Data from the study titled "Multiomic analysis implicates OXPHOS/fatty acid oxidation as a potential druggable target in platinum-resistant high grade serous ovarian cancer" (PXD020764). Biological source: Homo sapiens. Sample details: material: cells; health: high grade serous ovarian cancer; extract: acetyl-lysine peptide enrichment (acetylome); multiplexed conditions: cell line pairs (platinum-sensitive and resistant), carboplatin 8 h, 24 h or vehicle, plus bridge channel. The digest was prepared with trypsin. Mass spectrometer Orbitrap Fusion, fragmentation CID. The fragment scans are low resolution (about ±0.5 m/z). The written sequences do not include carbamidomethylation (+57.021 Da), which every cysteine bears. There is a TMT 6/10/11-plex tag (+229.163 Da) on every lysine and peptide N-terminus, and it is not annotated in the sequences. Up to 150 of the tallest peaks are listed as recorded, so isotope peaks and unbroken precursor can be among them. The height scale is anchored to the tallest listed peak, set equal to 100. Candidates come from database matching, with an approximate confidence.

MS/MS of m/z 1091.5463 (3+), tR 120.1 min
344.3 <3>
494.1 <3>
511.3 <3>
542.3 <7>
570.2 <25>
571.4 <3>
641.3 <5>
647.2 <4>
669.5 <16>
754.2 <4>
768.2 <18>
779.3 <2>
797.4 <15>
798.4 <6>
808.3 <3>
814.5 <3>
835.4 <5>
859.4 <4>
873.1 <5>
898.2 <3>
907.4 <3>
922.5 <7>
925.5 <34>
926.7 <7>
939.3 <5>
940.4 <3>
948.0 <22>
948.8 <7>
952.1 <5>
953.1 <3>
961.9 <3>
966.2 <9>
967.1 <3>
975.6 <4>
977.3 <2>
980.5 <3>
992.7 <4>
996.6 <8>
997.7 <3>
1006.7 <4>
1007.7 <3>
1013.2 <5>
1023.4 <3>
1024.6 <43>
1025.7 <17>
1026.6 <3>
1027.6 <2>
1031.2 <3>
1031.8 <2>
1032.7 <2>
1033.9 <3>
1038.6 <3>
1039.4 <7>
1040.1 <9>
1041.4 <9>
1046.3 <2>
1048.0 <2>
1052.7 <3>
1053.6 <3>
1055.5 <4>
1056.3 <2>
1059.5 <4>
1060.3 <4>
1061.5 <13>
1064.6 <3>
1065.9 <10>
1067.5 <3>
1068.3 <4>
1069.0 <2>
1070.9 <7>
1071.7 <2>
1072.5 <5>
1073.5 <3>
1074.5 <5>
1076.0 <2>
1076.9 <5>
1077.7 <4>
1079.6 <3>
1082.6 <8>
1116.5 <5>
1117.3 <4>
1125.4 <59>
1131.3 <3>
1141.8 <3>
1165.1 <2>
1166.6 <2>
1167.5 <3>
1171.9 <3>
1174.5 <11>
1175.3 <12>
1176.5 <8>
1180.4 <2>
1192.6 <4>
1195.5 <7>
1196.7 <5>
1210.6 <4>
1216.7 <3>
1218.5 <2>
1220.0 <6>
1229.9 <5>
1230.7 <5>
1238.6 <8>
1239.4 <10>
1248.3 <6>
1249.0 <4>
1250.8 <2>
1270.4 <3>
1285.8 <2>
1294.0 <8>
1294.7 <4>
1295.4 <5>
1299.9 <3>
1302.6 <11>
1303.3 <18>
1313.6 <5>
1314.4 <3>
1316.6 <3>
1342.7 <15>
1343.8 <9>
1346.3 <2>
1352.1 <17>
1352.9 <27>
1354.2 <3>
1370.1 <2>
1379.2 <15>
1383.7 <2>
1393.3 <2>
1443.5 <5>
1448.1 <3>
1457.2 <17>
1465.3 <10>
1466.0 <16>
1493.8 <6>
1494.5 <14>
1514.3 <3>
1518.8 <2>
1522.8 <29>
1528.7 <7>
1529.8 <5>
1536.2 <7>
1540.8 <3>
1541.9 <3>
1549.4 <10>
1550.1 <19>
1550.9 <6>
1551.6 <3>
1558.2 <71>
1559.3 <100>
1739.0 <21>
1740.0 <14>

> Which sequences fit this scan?
GGPEVQQVPAGERPLWFICSGMGTQWR, 0.99

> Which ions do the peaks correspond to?
835.4 y7; 922.5 y8; 1082.6 y9; 1342.7 y11; 1528.7 y12; 1739.0 y14; 948.0 y15++; 1041.4 y17++; 1125.4 y19++; 1174.5 y20++; 1302.6 y22++; 1352.1 y23++; 1465.3 y25++; 570.2 b4; 669.5 b5; 797.4 b6; 925.5 b7; 1024.6 b8; 768.2 b13++; 966.2 b16++; 1457.2 b25++; 1550.1 b26++; 996.6 a8 or y26+++; 571.4 b4 iso1; 798.4 b6 iso1; 926.7 b7 iso1; 1025.7 b8 iso1; 1343.8 y11 iso1; 1529.8 y12 iso1; 1740.0 y14 iso1